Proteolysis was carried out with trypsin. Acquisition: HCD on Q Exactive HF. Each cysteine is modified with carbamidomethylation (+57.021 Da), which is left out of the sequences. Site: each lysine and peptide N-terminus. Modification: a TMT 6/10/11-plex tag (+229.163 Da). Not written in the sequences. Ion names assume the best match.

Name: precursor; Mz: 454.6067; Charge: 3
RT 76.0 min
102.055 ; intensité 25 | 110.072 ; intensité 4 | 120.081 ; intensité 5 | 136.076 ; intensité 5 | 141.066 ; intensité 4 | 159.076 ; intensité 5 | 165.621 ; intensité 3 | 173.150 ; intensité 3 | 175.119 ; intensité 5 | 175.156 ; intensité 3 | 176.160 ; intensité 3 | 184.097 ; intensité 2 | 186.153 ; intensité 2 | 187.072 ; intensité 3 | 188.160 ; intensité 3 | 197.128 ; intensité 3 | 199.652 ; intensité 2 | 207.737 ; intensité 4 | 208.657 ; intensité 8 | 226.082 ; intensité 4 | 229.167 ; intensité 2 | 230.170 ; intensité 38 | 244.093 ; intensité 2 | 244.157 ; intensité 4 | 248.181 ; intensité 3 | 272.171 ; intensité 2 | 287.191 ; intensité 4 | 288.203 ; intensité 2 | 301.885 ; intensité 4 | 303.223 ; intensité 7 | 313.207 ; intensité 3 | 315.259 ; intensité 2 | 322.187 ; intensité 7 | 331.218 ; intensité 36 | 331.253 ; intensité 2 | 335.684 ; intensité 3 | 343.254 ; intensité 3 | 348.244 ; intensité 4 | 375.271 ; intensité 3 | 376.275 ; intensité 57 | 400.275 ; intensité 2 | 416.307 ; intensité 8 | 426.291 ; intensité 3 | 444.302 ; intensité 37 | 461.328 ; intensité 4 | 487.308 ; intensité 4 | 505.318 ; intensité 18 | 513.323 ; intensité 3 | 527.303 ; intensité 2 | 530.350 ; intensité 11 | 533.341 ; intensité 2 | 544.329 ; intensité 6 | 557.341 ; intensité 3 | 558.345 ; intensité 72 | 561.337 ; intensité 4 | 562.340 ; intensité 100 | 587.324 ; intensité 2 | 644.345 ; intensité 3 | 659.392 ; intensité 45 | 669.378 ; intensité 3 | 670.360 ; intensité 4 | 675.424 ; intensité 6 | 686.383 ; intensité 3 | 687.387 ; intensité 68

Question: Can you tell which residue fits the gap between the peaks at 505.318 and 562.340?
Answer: The difference is 57.022, which corresponds to glycine (G), residue mass 57.021.

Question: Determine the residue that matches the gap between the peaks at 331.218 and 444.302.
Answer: Measured gap 113.084 versus residue mass 113.084: a match to leucine or isoleucine (L/I).

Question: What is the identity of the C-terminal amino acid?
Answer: K (lysine).

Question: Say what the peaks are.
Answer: 376.275: y1 +K, 505.318: y2 +E, 562.340: y3 +G, 675.424: y4 +L, 331.218: b1 +T, 444.302: b2 +I, 558.345: b3 +N, 687.387: b4 +E, 487.308: y2-H2O, 244.157: y2-H2O^2, 544.329: y3-H2O, 426.291: b2-H2O, 669.378: b4-H2O, 670.360: b4-NH3, 303.223: a1, 416.307: a2, 530.350: a3, 659.392: a4, 159.076: int(GE-CO), 187.072: int(GE), 226.082: int(NE-H2O), 244.093: int(NE), 102.055: E immonium, 230.170: whole tag

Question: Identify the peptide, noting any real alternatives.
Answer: TINELGEK (0.99)

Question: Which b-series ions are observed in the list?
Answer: b1, b2, b3 and b4.